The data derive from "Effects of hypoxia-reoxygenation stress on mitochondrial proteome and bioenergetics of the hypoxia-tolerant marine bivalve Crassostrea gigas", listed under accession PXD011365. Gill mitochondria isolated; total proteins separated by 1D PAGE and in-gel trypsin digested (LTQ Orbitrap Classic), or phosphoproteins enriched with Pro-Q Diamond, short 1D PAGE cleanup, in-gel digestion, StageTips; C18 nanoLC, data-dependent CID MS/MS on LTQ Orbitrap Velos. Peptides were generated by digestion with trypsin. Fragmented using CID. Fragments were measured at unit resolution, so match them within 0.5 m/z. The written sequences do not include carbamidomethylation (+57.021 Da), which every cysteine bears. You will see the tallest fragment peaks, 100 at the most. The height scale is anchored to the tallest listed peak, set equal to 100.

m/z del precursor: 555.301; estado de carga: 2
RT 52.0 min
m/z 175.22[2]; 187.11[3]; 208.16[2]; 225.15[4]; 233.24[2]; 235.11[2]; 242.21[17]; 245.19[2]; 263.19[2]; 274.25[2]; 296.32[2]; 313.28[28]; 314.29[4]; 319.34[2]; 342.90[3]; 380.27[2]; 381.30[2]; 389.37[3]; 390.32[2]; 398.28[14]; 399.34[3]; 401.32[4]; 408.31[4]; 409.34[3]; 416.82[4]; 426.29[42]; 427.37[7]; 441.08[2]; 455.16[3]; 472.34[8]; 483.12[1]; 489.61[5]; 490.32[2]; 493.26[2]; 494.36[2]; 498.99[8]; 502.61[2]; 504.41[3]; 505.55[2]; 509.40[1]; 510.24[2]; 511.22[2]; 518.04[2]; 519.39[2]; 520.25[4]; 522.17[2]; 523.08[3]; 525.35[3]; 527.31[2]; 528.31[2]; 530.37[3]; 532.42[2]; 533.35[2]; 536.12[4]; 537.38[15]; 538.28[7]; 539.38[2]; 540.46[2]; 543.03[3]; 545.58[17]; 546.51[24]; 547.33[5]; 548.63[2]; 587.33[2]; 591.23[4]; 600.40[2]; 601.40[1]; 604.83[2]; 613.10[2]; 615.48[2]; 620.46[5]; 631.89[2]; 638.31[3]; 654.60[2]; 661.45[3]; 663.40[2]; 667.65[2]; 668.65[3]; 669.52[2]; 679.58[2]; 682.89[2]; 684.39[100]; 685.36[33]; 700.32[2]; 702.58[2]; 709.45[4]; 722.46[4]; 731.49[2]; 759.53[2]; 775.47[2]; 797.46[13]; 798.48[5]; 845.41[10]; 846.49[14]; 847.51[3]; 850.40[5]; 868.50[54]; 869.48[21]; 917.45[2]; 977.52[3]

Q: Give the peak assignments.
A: 401.32 (y3 +PER); 472.34 (y4 +A); 684.39 (y6 +PD); 797.46 (y7 +L); 868.50 (y8 +A); 242.21 (b2 +IQ); 313.28 (b3 +A); 426.29 (b4 +L); 709.45 (b7 +PDA); 850.40 (y8-H2O); 225.15 (b2-NH3); 296.32 (b3-NH3); 408.31 (b4-H2O); 620.46 (b6-H2O); 398.28 (a4); 546.51 (p-H2O++); 427.37 (b4 M+1); 685.36 (y6 M+1); 798.48 (y7 M+1); 869.48 (y8 M+1)

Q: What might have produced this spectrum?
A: IQALPDAPER (confident, 99%)

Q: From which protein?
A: Sidoreflexin (A0A8W8IXI8), residues 327 to 336 (not unique: other genes encoding it, 2).

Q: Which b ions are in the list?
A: b2, b3, b4 and b7.

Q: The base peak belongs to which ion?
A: The peak at m/z 684.39 comes from y6, that is, the last 6 residues (PDAPER), charge 1+.

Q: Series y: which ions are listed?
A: y3, y4, y6, y7 and y8.